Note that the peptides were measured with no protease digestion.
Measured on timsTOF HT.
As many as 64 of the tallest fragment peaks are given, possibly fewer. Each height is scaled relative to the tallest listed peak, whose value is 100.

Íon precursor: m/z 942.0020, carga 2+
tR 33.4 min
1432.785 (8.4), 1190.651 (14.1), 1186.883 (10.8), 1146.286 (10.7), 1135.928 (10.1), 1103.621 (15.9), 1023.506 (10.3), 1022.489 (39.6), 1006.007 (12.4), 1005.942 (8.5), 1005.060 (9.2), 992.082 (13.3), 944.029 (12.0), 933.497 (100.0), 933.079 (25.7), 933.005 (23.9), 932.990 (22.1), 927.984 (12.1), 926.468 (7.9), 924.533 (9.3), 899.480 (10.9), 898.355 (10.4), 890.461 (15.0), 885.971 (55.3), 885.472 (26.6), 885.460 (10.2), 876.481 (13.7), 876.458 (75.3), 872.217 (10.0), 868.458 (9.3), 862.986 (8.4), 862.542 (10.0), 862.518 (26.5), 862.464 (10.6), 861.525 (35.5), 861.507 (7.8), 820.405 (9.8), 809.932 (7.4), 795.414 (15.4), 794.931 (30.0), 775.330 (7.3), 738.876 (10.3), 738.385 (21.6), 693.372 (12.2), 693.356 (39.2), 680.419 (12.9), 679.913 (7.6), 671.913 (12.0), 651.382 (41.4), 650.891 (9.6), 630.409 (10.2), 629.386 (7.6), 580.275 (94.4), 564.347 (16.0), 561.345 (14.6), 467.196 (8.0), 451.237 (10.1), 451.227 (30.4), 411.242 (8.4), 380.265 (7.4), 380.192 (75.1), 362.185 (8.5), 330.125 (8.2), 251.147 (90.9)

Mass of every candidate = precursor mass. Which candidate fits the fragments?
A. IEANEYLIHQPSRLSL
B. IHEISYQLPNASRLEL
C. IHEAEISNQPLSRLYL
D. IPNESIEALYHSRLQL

IHEAEISNQPLSRLYL, choice C.

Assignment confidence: 99%
Annotation:
251.147 → b2
362.185 → b3-H2O
380.192 → b3
451.227 → b4
564.347 → y4
580.275 → b5
651.382 → y5
693.356 → b6
738.385 → b13++
794.931 → b14++
861.525 → y7
876.458 → b15++
885.460 → y15++
933.005 → precursor-H2O++
933.497 → precursor-NH3++
1022.489 → b9
1103.621 → y9
1190.651 → y10
1432.785 → y12